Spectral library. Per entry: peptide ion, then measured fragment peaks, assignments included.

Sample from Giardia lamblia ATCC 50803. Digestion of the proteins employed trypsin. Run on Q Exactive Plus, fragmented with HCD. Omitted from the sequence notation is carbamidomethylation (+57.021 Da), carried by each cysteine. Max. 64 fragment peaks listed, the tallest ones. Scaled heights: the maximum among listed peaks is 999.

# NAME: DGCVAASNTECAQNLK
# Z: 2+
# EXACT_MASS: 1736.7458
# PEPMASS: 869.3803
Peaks
[1405.677:55] y13
[1388.649:46] y13-NH3
[1307.090:37]
[1306.607:665] y12
[1292.528:71]
[1289.588:130] y12-NH3
[1288.597:62] y12-H2O
[1235.572:682] y11
[1234.571:46]
[1218.554:122] y11-NH3
[1217.557:52] y11-H2O
[1179.511:43]
[1164.527:758] y10
[1147.511:162] y10-NH3
[1077.498:234] y9
[1071.478:46]
[963.454:186] y8
[862.407:211] y7
[817.379:76]
[789.428:73]
[733.366:205] y6
[675.242:43]
[647.264:49]
[574.227:63] b6
[573.337:132] y5
[503.192:214] b5
[502.300:185] y4
[483.212:41]
[458.169:64]
[432.154:211] b4
[412.182:129]
[404.119:50]
[384.190:40]
[374.239:193] y3
[367.162:73]
[360.192:37]
[359.100:63]
[341.145:646]
[333.086:999] b3
[333.047:39]
[317.127:54] internal GCV
[315.076:68] b3-H2O
[313.151:151]
[313.117:38]
[305.090:143] a3
[260.194:39] y2
[260.106:45] internal CV
[258.144:41]
[244.092:45]
[242.077:302]
[232.111:76] internal CV-CO
[226.118:142]
[218.059:65] internal GC
[204.086:69]
[190.082:257]
[175.119:114]
[172.071:48]
[171.113:65] internal VA
[147.113:188] y1
[138.055:50]
[136.075:52]
[133.043:379] immonium C(cam)
[129.102:205] y1-H2O
[126.055:72]
Reliability: 99%

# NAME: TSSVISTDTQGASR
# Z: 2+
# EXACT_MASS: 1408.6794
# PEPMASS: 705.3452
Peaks
[1175.456:167]
[1173.465:655]
[1049.488:184]
[1035.508:684] y10
[1013.436:224]
[962.450:397]
[922.423:999] y9
[900.362:73]
[835.397:298] y8
[734.350:178] y7
[699.348:75]
[687.345:376]
[686.352:242]
[655.753:259]
[647.315:74]
[630.362:168]
[619.315:241] y6
[483.298:247]
[481.732:174]
[459.119:72]
[433.245:503]
[397.165:187]
[375.189:218] b4
[357.177:444] b4-H2O
[347.195:78] a4
[345.224:152]
[331.197:198]
[329.183:152]
[304.162:206]
[279.134:156]
[276.119:159] b3
[273.156:82]
[270.145:151]
[260.087:70]
[258.108:432] b3-H2O
[248.069:352]
[240.098:162]
[237.134:585]
[230.114:224]
[228.134:140]
[220.108:214]
[215.139:80]
[212.103:71]
[211.144:281]
[209.140:150]
[202.083:75]
[201.122:252]
[189.087:141] b2
[187.144:156]
[185.092:77]
[175.119:594] y1
[166.061:408]
[161.092:72] a2
[159.113:70]
[147.113:323]
[147.077:206]
[136.076:233]
[133.043:150]
[130.086:76]
[129.102:577]
[120.081:86]
[110.072:374]
[102.055:75]
[101.071:190] immonium Q
Reliability: 99%

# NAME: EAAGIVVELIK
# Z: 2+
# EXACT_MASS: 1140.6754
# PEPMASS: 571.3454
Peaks
[941.608:26] y9
[894.547:24]
[870.567:42] y8
[757.871:28]
[757.355:36]
[700.460:134] y6
[601.392:55] y5
[597.335:37]
[502.324:26] y4
[457.227:30]
[441.270:30] internal IVVE
[396.222:50]
[381.195:37]
[381.148:79]
[358.161:59]
[342.199:28]
[341.219:84] internal AGIV
[328.187:54] internal VVE
[324.191:29]
[311.137:63] b4-H2O
[292.129:51]
[260.196:30] y2
[254.113:52] b3-H2O
[243.133:88]
[233.165:32]
[229.118:82]
[228.134:54]
[226.118:30]
[219.149:75]
[215.139:77]
[215.103:47]
[213.160:49]
[213.087:50]
[211.143:24]
[201.123:187]
[201.087:45] b2
[200.140:31]
[199.180:41]
[197.129:42]
[187.144:50]
[185.165:60]
[185.092:25]
[183.149:23]
[183.076:33] b2-H2O
[175.119:88]
[173.128:111]
[173.092:75] a2
[171.113:52]
[157.134:23]
[155.081:40]
[147.113:74] y1
[143.118:75]
[136.076:102]
[130.086:35] y1-NH3
[129.102:85] y1-H2O
[120.081:238]
[110.072:84]
[102.055:69] a1
[101.071:45]
[88.040:24]
[87.056:32]
[86.097:999] immonium L/I
[84.081:71] immonium K-NH3
[84.045:77] immonium E-H2O
Reliability: 99%

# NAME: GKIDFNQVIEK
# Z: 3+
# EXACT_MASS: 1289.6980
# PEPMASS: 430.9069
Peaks
[786.376:73] b7-NH3
[716.319:104]
[692.372:64]
[679.341:485]
[661.327:83]
[632.330:69]
[619.264:126]
[590.288:171]
[580.272:94]
[561.302:113] b5
[550.300:171]
[532.772:65]
[504.240:94]
[488.309:203] y4
[477.319:73]
[476.229:63]
[449.762:82]
[444.220:148]
[420.716:243]
[414.235:219] b4
[410.206:95]
[409.712:70]
[389.241:501] y3
[364.234:215]
[358.665:132]
[304.166:63]
[300.191:76]
[299.208:65] b3
[276.155:290] y2
[274.187:432]
[267.157:95]
[263.102:75]
[258.145:331] y2-H2O
[251.150:203]
[243.134:120]
[240.134:124]
[235.108:65]
[232.140:138]
[231.170:305]
[229.118:183]
[219.133:63]
[215.139:126]
[213.160:110]
[213.087:80]
[208.953:71]
[201.123:693]
[186.124:283] b2
[185.165:203]
[185.129:157]
[183.113:120]
[175.119:220]
[173.128:281]
[157.134:506]
[147.113:535] y1
[143.118:114]
[136.076:183]
[130.086:286] y1-NH3
[129.102:879] y1-H2O
[120.081:999] immonium F
[110.072:150]
[104.053:89]
[102.056:139] immonium E
[101.071:162] immonium Q
[98.985:136]
Reliability: 99%